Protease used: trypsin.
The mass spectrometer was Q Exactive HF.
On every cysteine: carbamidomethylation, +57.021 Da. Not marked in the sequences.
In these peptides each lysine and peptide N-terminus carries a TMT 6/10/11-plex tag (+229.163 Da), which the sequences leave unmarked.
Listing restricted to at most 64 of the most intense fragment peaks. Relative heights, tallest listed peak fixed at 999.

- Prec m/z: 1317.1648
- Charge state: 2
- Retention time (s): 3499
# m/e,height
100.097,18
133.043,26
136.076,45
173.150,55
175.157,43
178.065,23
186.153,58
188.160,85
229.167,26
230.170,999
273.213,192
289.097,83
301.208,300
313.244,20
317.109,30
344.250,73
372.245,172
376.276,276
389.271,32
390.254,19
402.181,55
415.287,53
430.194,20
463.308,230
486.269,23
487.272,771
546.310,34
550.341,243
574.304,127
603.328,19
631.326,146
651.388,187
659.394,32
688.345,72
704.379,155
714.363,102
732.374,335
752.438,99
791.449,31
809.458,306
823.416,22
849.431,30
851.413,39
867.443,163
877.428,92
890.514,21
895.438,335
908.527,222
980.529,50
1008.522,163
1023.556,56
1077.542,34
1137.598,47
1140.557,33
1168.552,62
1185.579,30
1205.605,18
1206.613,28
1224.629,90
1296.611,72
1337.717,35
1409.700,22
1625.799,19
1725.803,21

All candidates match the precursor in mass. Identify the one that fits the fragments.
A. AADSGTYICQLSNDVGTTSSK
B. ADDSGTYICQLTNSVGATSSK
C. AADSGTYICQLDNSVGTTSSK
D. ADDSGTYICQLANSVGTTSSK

A

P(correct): 99%
Peaks accounted for:
133.043,imm. C(cam)
136.076,imm. Y
230.170,intact tag
273.213,a1
289.097,int. CQ
301.208,b1
317.109,int. SND
344.250,a2
372.245,b2
376.276,y1
402.181,int. ICQ
430.194,int. LSND
463.308,y2
487.272,b3
546.310,a4
550.341,y3
574.304,b4
603.328,a5
631.326,b5
651.388,y4
704.379,a6
714.363,b6-H2O
732.374,b6
752.438,y5
791.449,y6-H2O
809.458,y6
867.443,a7
877.428,b7-H2O
890.514,y7-H2O
895.438,b7
908.527,y7
980.529,a8
1008.522,b8
1023.556,y8
1137.598,y9
1140.557,a9
1168.552,b9
1206.613,y10-H2O
1224.629,y10
1296.611,b10
1337.717,y11
1409.700,b11
1625.799,y13
1725.803,b14